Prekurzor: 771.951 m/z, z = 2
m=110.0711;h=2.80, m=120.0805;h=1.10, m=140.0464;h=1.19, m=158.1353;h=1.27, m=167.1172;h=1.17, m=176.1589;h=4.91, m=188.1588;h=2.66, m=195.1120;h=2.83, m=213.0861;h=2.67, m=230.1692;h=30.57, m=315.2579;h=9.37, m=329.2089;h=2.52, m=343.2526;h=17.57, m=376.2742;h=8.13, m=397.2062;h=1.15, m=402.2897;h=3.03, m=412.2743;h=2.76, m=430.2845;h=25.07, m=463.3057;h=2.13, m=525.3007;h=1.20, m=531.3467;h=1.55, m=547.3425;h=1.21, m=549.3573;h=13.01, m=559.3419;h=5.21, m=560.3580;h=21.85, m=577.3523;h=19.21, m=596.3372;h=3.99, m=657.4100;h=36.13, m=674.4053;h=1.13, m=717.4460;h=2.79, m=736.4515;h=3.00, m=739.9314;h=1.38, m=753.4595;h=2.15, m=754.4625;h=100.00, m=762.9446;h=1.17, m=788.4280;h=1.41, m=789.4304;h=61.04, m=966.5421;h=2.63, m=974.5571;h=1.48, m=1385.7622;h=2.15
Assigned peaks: 376.2742 is y1 +K[TMT6plex] | 463.3057 is y2 +S | 560.3580 is y3 +P | 657.4100 is y4 +P | 754.4625 is y5 +P | 966.5421 is y7 +PD | 343.2526 is b1 +[TMT6plex]-L | 430.2845 is b2 +S | 577.3523 is b3 +F | 674.4053 is b4 +P | 789.4304 is b5 +D | 736.4515 is y5-H2O | 412.2743 is b2-H2O | 559.3419 is b3-H2O | 315.2579 is a1 | 402.2897 is a2 | 549.3573 is a3 | 762.9446 is parent-H2O(2+) | 167.1172 is internal PP-CO | 195.1120 is internal PP | 213.0861 is internal PD | 120.0805 is F immonium | 230.1692 is whole tag
ID: [TMT6plex]-LSFPDPPPSK[TMT6plex] [high, 99%]
Mods: a TMT 6/10/11-plex tag on the N-terminus and a TMT 6/10/11-plex tag on K10 | Formula: C67[13C]8H117N13[15N]2O19 | Theoretical neutral mass: 1541.8859 Da | Matched intensity: 91% | Cleavages seen: 9 of 9 | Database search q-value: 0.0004 | Protein match: FERM domain-containing protein (NEMVEDRAFT_v1g21807, A7SJJ3) | Position in protein: 263-272 | Observed mass: 1541.887 Da | Residues the ladder does not order: none

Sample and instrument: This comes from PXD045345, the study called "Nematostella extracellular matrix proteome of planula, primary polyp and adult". The analysed material came from Nematostella vectensis. Experimental condition: material: decellularized mesoglea (extracellular matrix). Protease used: trypsin. The instrument was Q Exactive.